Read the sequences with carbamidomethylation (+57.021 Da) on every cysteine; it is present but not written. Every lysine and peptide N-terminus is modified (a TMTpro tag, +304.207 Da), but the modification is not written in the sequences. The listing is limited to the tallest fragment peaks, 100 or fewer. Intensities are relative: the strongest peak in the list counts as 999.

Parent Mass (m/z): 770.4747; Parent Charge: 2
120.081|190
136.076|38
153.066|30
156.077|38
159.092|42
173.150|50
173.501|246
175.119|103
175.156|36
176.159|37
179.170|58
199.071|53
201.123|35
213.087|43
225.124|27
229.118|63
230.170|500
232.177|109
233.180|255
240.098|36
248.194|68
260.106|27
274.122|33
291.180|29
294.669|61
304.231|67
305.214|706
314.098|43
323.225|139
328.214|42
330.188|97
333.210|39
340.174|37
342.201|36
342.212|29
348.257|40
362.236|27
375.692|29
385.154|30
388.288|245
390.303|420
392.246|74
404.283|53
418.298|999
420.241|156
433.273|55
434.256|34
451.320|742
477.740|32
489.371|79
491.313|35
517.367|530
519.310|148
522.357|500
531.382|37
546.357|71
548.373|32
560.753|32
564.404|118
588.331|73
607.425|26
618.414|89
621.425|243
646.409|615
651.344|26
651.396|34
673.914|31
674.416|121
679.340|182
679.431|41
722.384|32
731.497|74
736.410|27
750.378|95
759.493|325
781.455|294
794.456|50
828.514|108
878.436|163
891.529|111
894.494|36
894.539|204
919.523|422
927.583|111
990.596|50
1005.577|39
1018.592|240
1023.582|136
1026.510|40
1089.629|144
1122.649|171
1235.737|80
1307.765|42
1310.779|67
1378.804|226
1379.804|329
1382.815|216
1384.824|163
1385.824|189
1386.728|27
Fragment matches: y1 +K (451.320), y2 +A (522.357), y3 +V (621.425), y4 +C (781.455), y5 +L (894.539), y6 +E (1023.582), y7 +V (1122.649), b1 +L (418.298), b2 +V (517.367), b3 +E (646.409), b4 +L (759.493), b5 +C (919.523), b6 +V (1018.592), b7 +A (1089.629), y6-H2O (1005.577), a1 (390.303), a2 (489.371), a3 (618.414), a4 (731.497), a5 (891.529), a6 (990.596), int. VE-CO (201.123), int. VE (229.118), int. CV (260.106), int. LC (274.122), int. VEL (342.201), cleaved tag (305.214)
Match: LVELCVAK
Confidence in the match: 0.99
Modifications: only the fixed ones; Molecular formula: C57[13C]14H124N12[15N]4O18S; Intensity explained: 54%; Protein: ubiquitinyl hydrolase 1 (Usp9x, A0A0G2K2C7); Residues: 155-162; Protein's organism: Rattus norvegicus; Observed mass: 1538.935 Da; Residues the ladder does not order: none

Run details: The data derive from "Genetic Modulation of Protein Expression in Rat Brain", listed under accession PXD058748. Sample: Rattus norvegicus. Recorded for this sample: material: whole brain. Protease for the digest: trypsin. These are HCD spectra acquired on Orbitrap Fusion.